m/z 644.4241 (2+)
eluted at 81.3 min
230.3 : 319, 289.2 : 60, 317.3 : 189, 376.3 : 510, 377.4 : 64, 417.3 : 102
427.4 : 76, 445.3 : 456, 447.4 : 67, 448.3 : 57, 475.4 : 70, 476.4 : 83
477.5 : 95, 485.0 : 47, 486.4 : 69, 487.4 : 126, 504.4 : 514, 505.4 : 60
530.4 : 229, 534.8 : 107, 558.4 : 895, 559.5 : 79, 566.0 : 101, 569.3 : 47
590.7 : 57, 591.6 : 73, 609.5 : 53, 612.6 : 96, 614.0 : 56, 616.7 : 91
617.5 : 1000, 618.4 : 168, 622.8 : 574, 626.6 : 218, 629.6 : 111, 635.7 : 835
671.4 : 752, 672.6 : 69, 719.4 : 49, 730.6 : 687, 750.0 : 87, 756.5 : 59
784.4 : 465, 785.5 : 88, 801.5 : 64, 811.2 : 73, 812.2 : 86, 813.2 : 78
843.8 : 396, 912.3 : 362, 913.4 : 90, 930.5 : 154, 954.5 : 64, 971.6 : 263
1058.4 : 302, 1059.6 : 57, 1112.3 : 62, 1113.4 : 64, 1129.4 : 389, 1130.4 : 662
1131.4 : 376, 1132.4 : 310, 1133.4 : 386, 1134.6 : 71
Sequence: (tmt)-SQLILQK(tmt)
Certainty: 50%
Not ruled out: (tmt)-SQLLLQK(tmt) - 50%
Precursor neutral mass: 1286.834 Da
Peaks accounted for for the leading candidate:
mz,ion
376.3,y(1)
504.4,y(2)
617.5,y(3)
730.6,y(4)
843.8,y(5)
971.6,y(6)
317.3,b(1)
445.3,b(2)
558.4,b(3)
671.4,b(4)
784.4,b(5)
487.4,y(2)-NH3
427.4,b(2)-H2O
289.2,a(1)
417.3,a(2)
530.4,a(3)
756.5,a(5)
635.7,parent-H2O++
377.4,y(1) isotope
505.4,y(2) isotope
559.5,b(3) isotope
618.4,y(3) isotope
672.6,b(4) isotope
785.5,b(5) isotope

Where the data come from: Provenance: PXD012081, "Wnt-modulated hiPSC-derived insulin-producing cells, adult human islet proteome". The sample was taken from Homo sapiens. The sample: run type: fraction series; material: hiPSC-derived pancreatic endocrine cells and adult pancreatic islets (mixed in TMT pool); extract: basic pH reversed-phase peptide fraction. For digestion, trypsin was used. The instrument in this experiment was Orbitrap Fusion; ions were fragmented by CID. The fragment scans are low resolution (about ±0.5 m/z).